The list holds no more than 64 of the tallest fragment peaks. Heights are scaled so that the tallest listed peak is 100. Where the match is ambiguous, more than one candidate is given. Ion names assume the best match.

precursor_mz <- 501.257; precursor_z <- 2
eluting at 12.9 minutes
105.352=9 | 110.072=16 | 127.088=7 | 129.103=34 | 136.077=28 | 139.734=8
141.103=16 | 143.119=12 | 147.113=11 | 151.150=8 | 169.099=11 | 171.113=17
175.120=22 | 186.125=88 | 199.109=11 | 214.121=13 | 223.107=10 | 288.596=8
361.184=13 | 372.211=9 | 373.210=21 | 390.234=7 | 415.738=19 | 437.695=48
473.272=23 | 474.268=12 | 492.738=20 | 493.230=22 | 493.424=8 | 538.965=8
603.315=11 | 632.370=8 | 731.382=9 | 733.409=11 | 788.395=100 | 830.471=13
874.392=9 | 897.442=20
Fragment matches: 175.120 y1 +R; 361.184 y3 +GE; 474.268 y4 +I; 603.315 y5 +E; 731.382 y6 +Q; 788.395 y7 +G; 214.121 b2 +NV; 186.125 a2; 492.738 p-NH3²⁺; 143.119 internal IG-CO; 171.113 internal IG
Likeliest peptide: NVGQEIGER
Probability correct: 0.99
Close rivals: none
PTMs: none | Calculated mass: 1000.4938 Da | Matched intensity: 44% | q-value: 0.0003 | Precursor neutral mass: 1000.499 Da

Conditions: The sample material stems from Saccharomyces cerevisiae. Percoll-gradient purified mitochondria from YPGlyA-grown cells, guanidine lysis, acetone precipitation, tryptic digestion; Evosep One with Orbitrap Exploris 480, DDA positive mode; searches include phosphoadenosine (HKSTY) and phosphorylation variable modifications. Recorded for this sample: material: mitochondria; genotype: fmp40 deletion; method: Orbitrap Exploris 480, DDA positive mode. The digesting enzyme was trypsin. Fragmentation method: HCD.